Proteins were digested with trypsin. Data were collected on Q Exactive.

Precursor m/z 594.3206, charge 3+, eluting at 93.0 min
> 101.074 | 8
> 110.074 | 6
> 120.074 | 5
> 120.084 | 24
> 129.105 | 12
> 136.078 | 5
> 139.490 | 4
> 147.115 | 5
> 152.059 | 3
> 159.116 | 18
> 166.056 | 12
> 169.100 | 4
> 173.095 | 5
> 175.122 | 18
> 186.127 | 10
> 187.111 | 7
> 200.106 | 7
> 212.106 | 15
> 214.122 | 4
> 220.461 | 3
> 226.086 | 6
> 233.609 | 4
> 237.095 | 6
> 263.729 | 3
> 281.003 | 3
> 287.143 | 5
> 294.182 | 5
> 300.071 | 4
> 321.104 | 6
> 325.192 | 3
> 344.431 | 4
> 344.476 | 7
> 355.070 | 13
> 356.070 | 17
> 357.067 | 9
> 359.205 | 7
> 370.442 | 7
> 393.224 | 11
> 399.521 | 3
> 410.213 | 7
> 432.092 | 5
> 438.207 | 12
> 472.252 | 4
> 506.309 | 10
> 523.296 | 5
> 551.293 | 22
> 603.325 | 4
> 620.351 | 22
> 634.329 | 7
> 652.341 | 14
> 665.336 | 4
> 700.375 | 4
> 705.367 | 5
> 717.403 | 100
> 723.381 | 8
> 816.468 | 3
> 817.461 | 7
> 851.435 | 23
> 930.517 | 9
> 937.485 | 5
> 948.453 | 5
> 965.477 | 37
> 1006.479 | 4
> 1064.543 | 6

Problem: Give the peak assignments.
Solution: [(175.12, "y1"), (393.22, "y3"), (506.31, "y4"), (620.35, "y5"), (717.40, "y6"), (359.21, "y6²⁺"), (816.47, "y7"), (930.52, "y8"), (187.11, "b2"), (438.21, "b4"), (551.29, "b5"), (652.34, "b6"), (723.38, "b7"), (851.44, "b8"), (965.48, "b9"), (1064.54, "b10"), (603.33, "y5-NH3"), (700.38, "y6-NH3"), (169.10, "b2-H2O"), (634.33, "b6-H2O"), (705.37, "b7-H2O"), (948.45, "b9-NH3"), (410.21, "a4"), (523.30, "a5"), (937.49, "a9"), (472.25, "PNLF internal")]

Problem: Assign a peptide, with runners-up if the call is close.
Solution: SVNHLTAQNVPNLFAR
How sure: 0.99
Other possibilities: none

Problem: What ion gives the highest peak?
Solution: At m/z 717.403: y6, corresponding to the last 6 residues (PNLFAR), charge 1+.

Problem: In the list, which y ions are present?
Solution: y1, y3, y4, y5, y6, y7 and y8.

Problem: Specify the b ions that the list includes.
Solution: b2, b4, b5, b6, b7, b8, b9 and b10.

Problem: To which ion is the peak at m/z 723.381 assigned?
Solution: Peak at m/z 723.381, assigned b7: the first 7 residues (SVNHLTA), charge 1+.